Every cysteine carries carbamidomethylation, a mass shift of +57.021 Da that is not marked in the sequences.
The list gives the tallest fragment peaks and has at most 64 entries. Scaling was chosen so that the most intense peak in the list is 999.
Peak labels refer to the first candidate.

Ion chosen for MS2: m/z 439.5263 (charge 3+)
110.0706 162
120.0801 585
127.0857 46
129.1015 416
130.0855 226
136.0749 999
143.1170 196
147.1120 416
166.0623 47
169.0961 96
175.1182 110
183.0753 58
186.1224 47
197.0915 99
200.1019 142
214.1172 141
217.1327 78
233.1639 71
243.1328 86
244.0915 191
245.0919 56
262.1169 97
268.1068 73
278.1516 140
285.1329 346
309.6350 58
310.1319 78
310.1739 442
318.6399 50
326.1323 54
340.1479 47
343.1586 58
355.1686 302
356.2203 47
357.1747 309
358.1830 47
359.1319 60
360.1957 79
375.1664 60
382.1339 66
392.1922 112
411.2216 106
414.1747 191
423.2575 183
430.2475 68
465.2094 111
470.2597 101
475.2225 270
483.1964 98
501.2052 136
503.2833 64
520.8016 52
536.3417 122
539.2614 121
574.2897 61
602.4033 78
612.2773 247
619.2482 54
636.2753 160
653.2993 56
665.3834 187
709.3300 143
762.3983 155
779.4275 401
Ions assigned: immonium H (110.07) | immonium F (120.08) | y1-18 (129.10) | y1-17 (130.09) | immonium Y (136.07) | y1 (147.11) | y2 (278.15) | b2 (285.13) | y5-17(2+) (318.64) | y3-17 (375.17) | y3 (392.19) | b3 (414.17) | b4-18 (483.20) | b4 (501.21) | y4 (539.26) | y5-17 (636.28) | y5 (653.30)
Best match: FHESYNFNMK
How sure: very high, 99%
Close rivals: none in contention
Formula: C60H81N15O17S
Precursor error: -6.4 ppm
Measured neutral mass: 1315.557 Da

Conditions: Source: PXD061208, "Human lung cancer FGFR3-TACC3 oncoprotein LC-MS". Taxonomy: Homo sapiens. Recorded for this sample: strain: A549; material: cell lysate immunoprecipitate; genotype: FGFR3 overexpression; extract: anti-FLAG immunoprecipitation. Protease for the digest: trypsin. The measurements used Orbitrap Exploris 480 as the mass spectrometer and HCD for fragmentation.